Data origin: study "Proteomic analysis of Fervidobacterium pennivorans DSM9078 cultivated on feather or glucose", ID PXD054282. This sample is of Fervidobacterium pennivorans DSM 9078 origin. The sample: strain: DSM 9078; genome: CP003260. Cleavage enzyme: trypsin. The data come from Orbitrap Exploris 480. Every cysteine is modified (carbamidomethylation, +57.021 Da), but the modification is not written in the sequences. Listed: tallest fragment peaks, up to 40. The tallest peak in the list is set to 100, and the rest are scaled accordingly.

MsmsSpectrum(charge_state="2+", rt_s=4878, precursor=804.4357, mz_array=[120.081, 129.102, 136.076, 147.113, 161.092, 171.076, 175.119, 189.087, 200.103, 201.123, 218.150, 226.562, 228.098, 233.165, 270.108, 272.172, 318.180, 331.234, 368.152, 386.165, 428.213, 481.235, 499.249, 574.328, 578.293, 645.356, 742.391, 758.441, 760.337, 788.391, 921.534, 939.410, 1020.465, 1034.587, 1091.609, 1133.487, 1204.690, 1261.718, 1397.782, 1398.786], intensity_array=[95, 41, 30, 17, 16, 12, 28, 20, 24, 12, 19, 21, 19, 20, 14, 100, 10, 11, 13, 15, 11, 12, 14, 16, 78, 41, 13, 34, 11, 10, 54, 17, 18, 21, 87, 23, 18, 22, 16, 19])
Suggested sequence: STGTGLGLYIANEIAK
How sure: 99%
Modified residues: none | Molecular formula: C71H118N18O24 | Backbone bonds with an ion: 10 of 15 | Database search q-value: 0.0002 | Source protein: histidine kinase (Ferpe_0987, H9UC54) | Position in protein: 372-387 | Species: Fervidobacterium pennivorans | Observed mass: 1606.857 Da
Peak assignments: 1091.609: y10, 129.102: y1-H2O, 645.356: y6, 758.441: y7, 136.076: Imm-Y, 1261.718: y12, 1034.587: y9, 189.087: b2, 228.098: b3-H2O, 218.150: y2, 1204.690: y11, 147.113: y1, 161.092: a2, 386.165: b5-H2O, 499.249: b6-H2O, 171.076: b2-H2O, 201.123: y2-NH3, 428.213: internal IANE, 331.234: y3